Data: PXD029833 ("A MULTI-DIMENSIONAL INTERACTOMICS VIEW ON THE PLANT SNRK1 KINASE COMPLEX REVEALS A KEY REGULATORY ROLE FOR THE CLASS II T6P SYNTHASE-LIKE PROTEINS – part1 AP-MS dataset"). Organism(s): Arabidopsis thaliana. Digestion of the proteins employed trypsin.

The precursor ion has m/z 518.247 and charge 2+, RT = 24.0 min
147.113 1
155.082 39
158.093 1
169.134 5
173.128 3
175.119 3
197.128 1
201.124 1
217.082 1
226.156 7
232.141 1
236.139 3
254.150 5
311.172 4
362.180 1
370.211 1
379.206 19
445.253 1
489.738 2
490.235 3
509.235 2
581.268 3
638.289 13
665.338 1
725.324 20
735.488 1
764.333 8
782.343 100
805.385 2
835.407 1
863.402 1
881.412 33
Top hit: GPVGSGSDFGR (confident)
Bonds covered: 9 of 10; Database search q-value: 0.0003; Termini: one end was not made by the enzyme
Assignments:
mz,ion
155.082,b2
158.093,y1-NH3
169.134,internal PV-CO
175.119,y1
197.128,internal PV
226.156,a3
232.141,y2
236.139,b3-H2O
254.150,b3
311.172,b4
362.180,y3-NH3
379.206,y3
489.738,y10++
581.268,y5
638.289,y6
725.324,y7
764.333,y8-H2O
782.343,y8
863.402,y9-H2O
881.412,y9